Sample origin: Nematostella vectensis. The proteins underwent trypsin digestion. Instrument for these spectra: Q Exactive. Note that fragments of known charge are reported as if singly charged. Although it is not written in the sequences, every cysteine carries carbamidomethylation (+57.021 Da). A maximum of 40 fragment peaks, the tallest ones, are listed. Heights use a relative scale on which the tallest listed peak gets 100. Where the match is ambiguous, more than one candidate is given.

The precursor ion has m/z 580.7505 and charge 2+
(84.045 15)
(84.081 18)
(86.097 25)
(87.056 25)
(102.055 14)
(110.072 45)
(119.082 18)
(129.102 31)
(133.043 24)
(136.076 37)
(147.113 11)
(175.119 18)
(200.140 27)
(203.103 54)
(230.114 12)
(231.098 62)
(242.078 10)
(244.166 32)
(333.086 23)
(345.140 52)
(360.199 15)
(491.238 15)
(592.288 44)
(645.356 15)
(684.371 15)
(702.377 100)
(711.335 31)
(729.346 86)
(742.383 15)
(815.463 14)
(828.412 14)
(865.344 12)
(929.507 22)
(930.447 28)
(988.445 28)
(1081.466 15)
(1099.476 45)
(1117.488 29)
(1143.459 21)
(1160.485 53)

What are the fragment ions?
[(84.05, "E-H2O immonium"), (102.06, "E immonium"), (110.07, "H immonium"), (133.04, "C(cam) immonium"), (175.12, "y1"), (333.09, "b2"), (360.20, "y3"), (491.24, "y4"), (592.29, "y5"), (711.34, "y6-H2O"), (729.35, "y6"), (828.41, "y7"), (988.45, "y8")]

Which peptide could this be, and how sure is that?
[Carbamyl]-ECVHTMGQR
Estimated confidence: 85%
Other possibilities: something else, 15%

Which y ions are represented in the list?
y1, y3, y4, y5, y6, y7 and y8.